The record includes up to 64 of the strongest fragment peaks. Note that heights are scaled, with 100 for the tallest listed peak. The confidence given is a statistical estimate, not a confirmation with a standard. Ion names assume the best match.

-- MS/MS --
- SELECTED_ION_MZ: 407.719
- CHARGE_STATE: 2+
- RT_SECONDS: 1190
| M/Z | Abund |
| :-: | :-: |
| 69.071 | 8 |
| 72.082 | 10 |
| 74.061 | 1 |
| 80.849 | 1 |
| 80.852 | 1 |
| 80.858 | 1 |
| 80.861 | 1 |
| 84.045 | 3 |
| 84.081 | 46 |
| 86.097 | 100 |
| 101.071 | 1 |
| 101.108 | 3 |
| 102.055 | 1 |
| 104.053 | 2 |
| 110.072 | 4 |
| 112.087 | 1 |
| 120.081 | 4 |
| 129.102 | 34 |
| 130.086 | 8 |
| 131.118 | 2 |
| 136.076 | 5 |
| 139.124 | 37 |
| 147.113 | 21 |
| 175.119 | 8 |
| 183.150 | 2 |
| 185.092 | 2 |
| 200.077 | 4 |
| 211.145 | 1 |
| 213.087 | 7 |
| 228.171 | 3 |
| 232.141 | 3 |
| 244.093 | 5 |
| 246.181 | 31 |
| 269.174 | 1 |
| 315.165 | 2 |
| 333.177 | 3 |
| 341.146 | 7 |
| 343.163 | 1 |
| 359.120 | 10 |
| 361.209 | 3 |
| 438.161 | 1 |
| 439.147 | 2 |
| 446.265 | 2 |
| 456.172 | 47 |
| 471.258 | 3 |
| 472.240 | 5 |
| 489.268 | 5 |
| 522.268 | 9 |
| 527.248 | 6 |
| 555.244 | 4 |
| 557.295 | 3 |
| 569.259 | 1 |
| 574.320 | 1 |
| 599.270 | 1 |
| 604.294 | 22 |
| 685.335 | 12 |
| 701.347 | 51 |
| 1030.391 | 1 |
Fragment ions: y1 +K (147.113), y2 +V (246.181), y3 +D (361.209), y4 +Q (489.268), y5 +D (604.294), y6 +P (701.347), b2 +IP (211.145), b5 +DQD (569.259), y1-H2O (129.102), y1-NH3 (130.086), y2-H2O (228.171), y4-H2O (471.258), y4-NH3 (472.240), a2 (183.150), internal PD-CO (185.092), internal PD (213.087), internal DQ (244.093), internal PDQ (341.146), internal QDV (343.163), internal DQD (359.120), internal PDQD (456.172), internal PDQDV (555.244), Imm-V (72.082), Imm-Q-NH3 (84.045), Imm-K-NH3 (84.081), Imm-L/I (86.097), Imm-Q (101.071), Imm-K (101.108)
Candidate: IPDQDVK (confidence 0.99)
PTMs: none; Explained intensity: 77%; Cleavages seen: 6 of 6; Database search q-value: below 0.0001; Protein match: Ribonuclease Y (rny, A0A0B7GVG2); Residues: 470-476

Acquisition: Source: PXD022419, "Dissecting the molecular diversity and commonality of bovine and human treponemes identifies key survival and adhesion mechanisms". Recorded for this sample: organism: Treponema phagedenis; material: cell pellet. The proteins were cleaved with trypsin. Recorded on Q Exactive.